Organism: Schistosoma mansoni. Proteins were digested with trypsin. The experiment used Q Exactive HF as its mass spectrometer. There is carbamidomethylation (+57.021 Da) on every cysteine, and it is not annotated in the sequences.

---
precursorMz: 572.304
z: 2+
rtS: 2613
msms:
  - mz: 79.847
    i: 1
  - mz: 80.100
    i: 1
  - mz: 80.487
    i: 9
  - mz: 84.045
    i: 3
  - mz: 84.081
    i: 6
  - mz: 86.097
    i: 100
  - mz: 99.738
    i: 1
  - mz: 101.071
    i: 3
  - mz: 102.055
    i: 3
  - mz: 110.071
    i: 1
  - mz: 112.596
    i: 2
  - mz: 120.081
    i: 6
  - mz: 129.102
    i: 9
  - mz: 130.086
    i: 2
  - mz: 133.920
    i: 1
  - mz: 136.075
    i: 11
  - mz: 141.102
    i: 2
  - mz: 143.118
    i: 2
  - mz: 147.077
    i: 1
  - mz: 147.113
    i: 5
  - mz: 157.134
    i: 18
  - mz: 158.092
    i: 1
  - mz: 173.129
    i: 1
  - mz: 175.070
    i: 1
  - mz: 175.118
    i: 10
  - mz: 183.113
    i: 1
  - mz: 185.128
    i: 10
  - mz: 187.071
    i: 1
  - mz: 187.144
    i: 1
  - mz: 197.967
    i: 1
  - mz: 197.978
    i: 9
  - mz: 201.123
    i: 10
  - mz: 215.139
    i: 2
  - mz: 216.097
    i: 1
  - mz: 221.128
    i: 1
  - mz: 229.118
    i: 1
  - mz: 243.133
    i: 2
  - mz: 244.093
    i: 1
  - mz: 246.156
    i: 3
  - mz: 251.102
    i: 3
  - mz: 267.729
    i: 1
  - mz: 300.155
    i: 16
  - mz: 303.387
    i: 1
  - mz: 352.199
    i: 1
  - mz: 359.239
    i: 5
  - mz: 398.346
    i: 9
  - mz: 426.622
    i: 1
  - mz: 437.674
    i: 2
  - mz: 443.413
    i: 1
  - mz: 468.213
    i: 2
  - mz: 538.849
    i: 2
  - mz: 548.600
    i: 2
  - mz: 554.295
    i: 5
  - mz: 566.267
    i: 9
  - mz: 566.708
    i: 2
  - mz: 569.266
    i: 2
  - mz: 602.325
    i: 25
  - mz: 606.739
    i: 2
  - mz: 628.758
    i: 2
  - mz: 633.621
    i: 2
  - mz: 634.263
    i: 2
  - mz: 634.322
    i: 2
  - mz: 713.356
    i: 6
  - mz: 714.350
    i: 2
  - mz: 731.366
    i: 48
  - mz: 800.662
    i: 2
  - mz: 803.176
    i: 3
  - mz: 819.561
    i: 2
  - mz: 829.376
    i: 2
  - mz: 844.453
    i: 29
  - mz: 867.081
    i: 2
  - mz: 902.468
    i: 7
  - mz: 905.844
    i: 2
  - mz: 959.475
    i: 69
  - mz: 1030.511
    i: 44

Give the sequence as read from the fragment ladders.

The neutral mass of the precursor (m/z 572.304, 2+) is 1142.593 Da.

y series, reading in from the C-terminus, initial value water plus a proton (19.018):
y1 175.118: +156.100 = R
y2 246.156: +71.038 = A
y3 359.239: +113.083 = L/I
y5 602.325: +243.086 = a gap that may be D + Q, or E + N, or G + W (this step gives no order)
y6 731.366: +129.041 = E
y7 844.453: +113.087 = L/I
y8 959.475: +115.022 = D
y9 1030.511: +71.036 = A
Subtract the last y ion from the whole peptide (MH+): 113.09 = L/I

The b-ion series, read from the N-terminus, with a start of 1.007 (one proton):
b2 185.128: +184.121 = a gap that may be A + L/I (this step gives no order)
b3 300.155: +115.027 = D

Partial sequence: LADLE[gap 243.086]LAR. L = Leu or Ile.

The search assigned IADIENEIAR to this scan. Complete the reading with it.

NE accounts for the 243.086 gap (calc. 243.086).
Its calculated mass is 1142.593 Da, and the precursor gives 1142.593.

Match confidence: secure
Ions assigned: y1 +R = 175.118; y2 +A = 246.156; y3 +I = 359.239; y5 +NE = 602.325; y6 +E = 731.366; y7 +I = 844.453; y8 +D = 959.475; y9 +A = 1030.511; b2 +IA = 185.128; b3 +D = 300.155; y1-NH3 = 158.092; y6-H2O = 713.356; a2 = 157.134; int(AD) = 187.071; int(DI-CO) = 201.123; int(IE-CO) = 215.139; int(EN-CO) = 216.097; int(DI) = 229.118; int(IE) = 243.133; int(EN) = 244.093; Imm-E-H2O = 84.045; Imm-L/I = 86.097; Imm-E = 102.055